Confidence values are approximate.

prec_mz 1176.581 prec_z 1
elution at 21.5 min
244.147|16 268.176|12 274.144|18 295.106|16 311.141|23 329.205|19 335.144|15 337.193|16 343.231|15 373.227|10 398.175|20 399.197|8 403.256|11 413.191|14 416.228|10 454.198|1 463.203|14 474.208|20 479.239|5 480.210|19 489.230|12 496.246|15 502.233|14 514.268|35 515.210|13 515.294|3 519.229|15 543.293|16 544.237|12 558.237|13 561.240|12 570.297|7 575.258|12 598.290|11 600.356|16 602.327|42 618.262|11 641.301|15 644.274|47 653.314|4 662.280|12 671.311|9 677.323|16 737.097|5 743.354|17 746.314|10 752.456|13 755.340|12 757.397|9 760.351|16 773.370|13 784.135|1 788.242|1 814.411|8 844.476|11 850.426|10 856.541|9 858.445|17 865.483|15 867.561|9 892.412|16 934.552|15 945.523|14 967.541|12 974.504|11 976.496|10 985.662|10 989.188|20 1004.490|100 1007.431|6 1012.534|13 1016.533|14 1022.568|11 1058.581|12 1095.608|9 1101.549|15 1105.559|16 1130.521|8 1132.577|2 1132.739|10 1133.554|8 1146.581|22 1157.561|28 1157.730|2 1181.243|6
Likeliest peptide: YFYTSVSRPG - near certain
Mods: none
Formula: C55H77N13O16
Matched intensity: 29%
Bonds covered: 8 of 9
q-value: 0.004
Protein's organism: Homo sapiens
Neutral mass: 1175.574 Da
Residues the ladder does not order: Y1-F2
Assigned peaks: 274.14 (int(SVS)), 311.14 (b2+), 329.21 (y3+), 416.23 (y4+), 474.21 (b3+), 515.29 (y5+), 575.26 (b4+), 602.33 (y6+), 644.27 (b5-H2O+), 662.28 (b5+), 743.35 (b6-H2O+), 976.50 (a8+), 1004.49 (b8+), 1101.55 (b9+)

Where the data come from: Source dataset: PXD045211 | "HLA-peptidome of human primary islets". Source organism: Homo sapiens. The study asks how interferon-alpha changes the HLA class I peptide repertoire presented by pancreatic beta cells, relevant to type 1 diabetes. This dataset holds the validation arm: HLA-I-bound peptides eluted from untreated primary human islet preparations from two non-diabetic donors, each injected twice. Sample details: material: pancreatic islets; clinical group: non-diabetic donor; treatment: none (untreated); extract: HLA class I-bound peptides (W6/32 immunoprecipitation). Data were acquired on peptides that had not been treated with a protease. MS instrument: timsTOF SCP.